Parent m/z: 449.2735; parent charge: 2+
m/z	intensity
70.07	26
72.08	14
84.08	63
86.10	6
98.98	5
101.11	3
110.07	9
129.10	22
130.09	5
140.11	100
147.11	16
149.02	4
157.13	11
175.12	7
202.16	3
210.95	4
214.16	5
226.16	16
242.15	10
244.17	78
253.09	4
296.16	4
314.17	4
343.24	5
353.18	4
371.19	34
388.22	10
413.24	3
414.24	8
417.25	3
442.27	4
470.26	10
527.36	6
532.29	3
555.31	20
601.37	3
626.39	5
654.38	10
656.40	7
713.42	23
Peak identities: {"imm(P)": 70.07, "imm(V)": 72.08, "imm(K-17)": 84.08, "imm(K)": 101.11, "y1-18": 129.10, "y1-17": 130.09, "y1": 147.11, "a1": 157.13, "a2": 214.16, "y2-18": 226.16, "b2": 242.15, "y2": 244.17, "b3-18": 353.18, "b3": 371.19, "int(EK[+56.0262]V)": 413.24, "int(GEK[+56.0262]V)": 470.26, "y4": 527.36, "b4": 555.31, "a5": 626.39, "b5": 654.38, "y5": 656.40, "y6": 713.42}
Proposed sequence: K[+56.0262]GEK[+56.0262]VPK [low]; else [+56.0262]-KGEK[+56.0262]VPK [very low]
From protein: Non-histone chromosomal protein HMG-17 (HMGN2, P05204) | Organism: Homo sapiens | Neutral mass: 896.532 Da

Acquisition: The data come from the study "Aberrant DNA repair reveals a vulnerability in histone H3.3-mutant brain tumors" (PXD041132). The specimen is from Homo sapiens. Experimental condition: strain: U2OS; material: cells (histone gel bands from total extract). The enzyme used for digestion was trypsin. MS instrument: Q Exactive HF | fragmentation: HCD.